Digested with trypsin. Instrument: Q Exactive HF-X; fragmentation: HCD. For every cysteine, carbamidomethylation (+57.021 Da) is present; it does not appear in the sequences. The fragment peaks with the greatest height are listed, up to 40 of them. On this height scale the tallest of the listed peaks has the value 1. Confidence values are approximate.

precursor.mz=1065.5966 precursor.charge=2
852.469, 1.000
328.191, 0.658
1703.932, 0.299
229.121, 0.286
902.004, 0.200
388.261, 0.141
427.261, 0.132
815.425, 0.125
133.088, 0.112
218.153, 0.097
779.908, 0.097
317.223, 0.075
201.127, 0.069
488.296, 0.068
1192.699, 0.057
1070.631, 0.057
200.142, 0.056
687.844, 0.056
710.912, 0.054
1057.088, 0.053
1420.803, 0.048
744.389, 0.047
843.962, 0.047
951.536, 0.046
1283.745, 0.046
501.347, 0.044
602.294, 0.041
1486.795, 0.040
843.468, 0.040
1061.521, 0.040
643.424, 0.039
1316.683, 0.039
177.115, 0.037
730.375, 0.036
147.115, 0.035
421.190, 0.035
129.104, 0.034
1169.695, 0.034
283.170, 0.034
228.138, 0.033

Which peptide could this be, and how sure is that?
DIVVPGEHNVENALAAIAVAK, secure, 99%

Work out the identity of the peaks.
  129.10 y1-H2O
  147.12 y1
  200.14 y2-H2O
  201.13 a2
  218.15 y2
  229.12 b2
  317.22 y3
  328.19 b3
  388.26 y4
  421.19 internal PGEH
  427.26 b4
  501.35 y5
  643.42 y7
  687.84 b13++
  710.91 y14++
  744.39 b14++
  779.91 b15++
  815.43 b16++
  843.47 y17-H2O++
  843.96 y17-NH3++
  852.47 y17++
  902.00 y18++
  951.54 y19++
  1057.09 p-NH3++
  1070.63 y11
  1169.70 y12
  1283.75 y13
  1420.80 y14
  1703.93 y17

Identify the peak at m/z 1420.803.
m/z: 1420.803 | Ion: y14 | Description: the last 14 residues (HNVENALAAIAVAK), charge 1+

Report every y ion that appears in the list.
y1, y2, y3, y4, y5, y7, y11, y12, y13, y14, y17, y18 and y19.

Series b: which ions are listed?
b2, b3, b4, b13, b14, b15 and b16.